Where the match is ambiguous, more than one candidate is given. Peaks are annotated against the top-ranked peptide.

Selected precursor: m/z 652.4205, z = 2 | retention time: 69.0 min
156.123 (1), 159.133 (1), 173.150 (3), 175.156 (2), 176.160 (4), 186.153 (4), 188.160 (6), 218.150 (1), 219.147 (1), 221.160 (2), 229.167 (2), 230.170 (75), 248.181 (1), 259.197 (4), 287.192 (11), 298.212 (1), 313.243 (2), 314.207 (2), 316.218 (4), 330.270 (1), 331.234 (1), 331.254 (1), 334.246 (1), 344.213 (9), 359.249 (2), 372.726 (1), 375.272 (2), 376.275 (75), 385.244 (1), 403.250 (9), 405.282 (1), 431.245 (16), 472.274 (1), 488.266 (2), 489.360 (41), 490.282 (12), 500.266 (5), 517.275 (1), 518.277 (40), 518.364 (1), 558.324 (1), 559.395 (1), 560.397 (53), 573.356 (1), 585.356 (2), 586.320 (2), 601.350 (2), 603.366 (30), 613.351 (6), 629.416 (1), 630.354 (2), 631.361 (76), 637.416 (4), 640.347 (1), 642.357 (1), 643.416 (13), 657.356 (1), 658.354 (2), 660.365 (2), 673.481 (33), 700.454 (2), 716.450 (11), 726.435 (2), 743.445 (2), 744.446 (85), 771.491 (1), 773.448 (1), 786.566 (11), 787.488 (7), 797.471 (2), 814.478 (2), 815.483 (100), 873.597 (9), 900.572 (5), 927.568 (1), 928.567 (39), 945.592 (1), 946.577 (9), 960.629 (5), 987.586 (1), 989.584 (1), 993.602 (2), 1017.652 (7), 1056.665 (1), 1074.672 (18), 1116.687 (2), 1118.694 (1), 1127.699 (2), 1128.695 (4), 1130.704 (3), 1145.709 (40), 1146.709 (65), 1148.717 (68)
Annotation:
* 230.170 = tag ion
* 259.197 = a1
* 287.192 = b1
* 298.212 = int(LLA)
* 314.207 = int(SLL)
* 316.218 = a2
* 344.213 = b2
* 359.249 = y1-NH3
* 376.275 = y1
* 385.244 = int(SLLA)
* 403.250 = a3
* 431.245 = b3
* 489.360 = y2
* 490.282 = a4
* 500.266 = b4-H2O
* 518.277 = b4
* 560.397 = y3
* 603.366 = a5
* 613.351 = b5-H2O
* 631.361 = b5
* 643.416 = prec-H2O^2
* 673.481 = y4
* 716.450 = a6
* 726.435 = b6-H2O
* 744.446 = b6
* 786.566 = y5
* 787.488 = a7
* 797.471 = b7-H2O
* 815.483 = b7
* 873.597 = y6
* 900.572 = a8
* 928.567 = b8
* 960.629 = y7
* 1017.652 = y8
ID: [TMT6plex]-GGSSLLAIK[TMT6plex] (prob. 99%)
PTMs: a TMT 6/10/11-plex tag on the N-terminus and a TMT 6/10/11-plex tag on K9 | Elemental formula: C53[13C]8H108N12[15N]2O16 | Theoretical neutral mass: 1302.8277 Da | Explained intensity: 73% | Bond coverage: 8 of 8

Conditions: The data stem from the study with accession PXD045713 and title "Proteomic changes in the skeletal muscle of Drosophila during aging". This sample is of Drosophila melanogaster origin. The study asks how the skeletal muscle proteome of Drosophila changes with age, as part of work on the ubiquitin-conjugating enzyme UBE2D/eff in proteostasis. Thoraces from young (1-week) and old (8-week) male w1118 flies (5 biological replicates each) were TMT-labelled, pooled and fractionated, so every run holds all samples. Recorded for this sample: run type: fraction series; strain: w1118; material: thorax (skeletal muscle), male; mixed conditions: age 1 week and 8 weeks; fraction: 6. Digestion protease: trypsin. Acquisition details: instrument Orbitrap Fusion, fragmentation HCD.